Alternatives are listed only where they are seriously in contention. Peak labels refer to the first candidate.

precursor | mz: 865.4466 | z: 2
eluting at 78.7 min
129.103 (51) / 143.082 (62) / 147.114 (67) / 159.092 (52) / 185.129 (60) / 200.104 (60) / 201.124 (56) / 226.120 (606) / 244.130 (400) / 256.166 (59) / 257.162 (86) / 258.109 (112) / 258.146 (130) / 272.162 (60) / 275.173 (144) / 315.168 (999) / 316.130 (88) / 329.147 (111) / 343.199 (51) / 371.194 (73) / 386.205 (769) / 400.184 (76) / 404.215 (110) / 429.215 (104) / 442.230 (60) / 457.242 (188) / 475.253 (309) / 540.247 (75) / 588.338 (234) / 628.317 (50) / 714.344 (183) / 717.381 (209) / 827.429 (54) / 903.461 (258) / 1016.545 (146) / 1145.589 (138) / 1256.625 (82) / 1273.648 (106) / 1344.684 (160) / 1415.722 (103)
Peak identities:
129.103	y1-H2O
143.082	AA internal
147.114	y1
159.092	imm(W)
185.129	LA internal
200.104	AQ internal
226.120	b2-H2O
244.130	b2
256.166	LAA internal
257.162	y2-H2O
258.109	QE internal
258.146	y2-NH3
275.173	y2
315.168	b3
316.130	WE internal
329.147	AQE internal
371.194	QEL internal
386.205	b4
400.184	AAQE internal
404.215	y3
429.215	ELW internal
442.230	AQEL internal
457.242	b5
475.253	y4
588.338	y5
628.317	y10-H2O++
714.344	b7
717.381	y6
827.429	b8
903.461	y7
1016.545	y8
1145.589	y9
1256.625	y10-NH3
1273.648	y10
1344.684	y11
1415.722	y12
Candidate: [+43.0058]-SLAAAQELWELAEQK, probability 90%
Calculated monoisotopic mass: 1728.8683 Da
Precursor mass error: +6.0 ppm
Share of listed intensity explained: 96%
Backbone bonds with an ion: 13 of 14
Protein: Biliverdin reductase A (BLVRA, P53004)
Taxon: Homo sapiens
Measured neutral mass: 1728.879 Da
Residues the ladder does not order: S1-L2

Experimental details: Source species: Homo sapiens. Sample details: clinical group: histologically normal; time: adult; material: monocytes; extract: basic reversed-phase peptide fractionation; method: basic reversed-phase fractionation, LTQ Orbitrap Elite; fraction: 14. The data were collected using HCD fragmentation.